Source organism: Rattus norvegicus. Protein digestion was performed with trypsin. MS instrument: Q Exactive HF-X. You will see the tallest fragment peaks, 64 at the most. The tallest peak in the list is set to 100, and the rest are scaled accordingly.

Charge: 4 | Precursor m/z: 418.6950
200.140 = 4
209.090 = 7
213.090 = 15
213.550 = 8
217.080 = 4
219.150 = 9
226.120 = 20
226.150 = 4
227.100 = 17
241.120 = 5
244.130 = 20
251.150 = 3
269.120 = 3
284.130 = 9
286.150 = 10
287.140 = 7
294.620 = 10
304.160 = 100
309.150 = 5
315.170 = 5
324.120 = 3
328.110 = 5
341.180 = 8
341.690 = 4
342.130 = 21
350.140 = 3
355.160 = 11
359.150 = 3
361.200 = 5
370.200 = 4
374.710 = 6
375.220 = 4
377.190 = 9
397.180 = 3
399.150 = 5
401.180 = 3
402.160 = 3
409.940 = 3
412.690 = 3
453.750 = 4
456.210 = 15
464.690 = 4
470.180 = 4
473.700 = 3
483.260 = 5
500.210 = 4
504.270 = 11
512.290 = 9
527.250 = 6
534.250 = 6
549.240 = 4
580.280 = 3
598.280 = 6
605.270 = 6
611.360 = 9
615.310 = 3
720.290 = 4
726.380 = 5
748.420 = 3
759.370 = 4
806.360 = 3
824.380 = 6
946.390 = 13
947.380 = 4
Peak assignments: 304.160 = y2, 605.270 = y4, 720.290 = y5, 946.390 = y7, 473.700 = y7 2+, 244.130 = b2, 341.180 = b3, 456.210 = b4, 527.250 = b5, 598.280 = b6, 726.380 = b7, 534.250 = b10 2+, 286.150 = y2-H2O, 287.140 = y2-NH3, 401.180 = y3-H2O, 402.160 = y3-NH3, 294.620 = y4-NH3 2+, 464.690 = y7-H2O 2+, 226.120 = b2-H2O, 227.100 = b2-NH3, 580.280 = b6-H2O, 200.140 = AK internal, 324.120 = PED-H2O internal, 342.130 = PED internal, 355.160 = PDAA internal, 399.150 = DPDA internal, 483.260 = PDAAK internal
Candidate peptides: {"KDPDAAKPEDWDER": "99%"}
PTMs: none
Calculated mass: 1670.7536 Da
Explained intensity: 62%
Backbone bonds with an ion: 9 of 13
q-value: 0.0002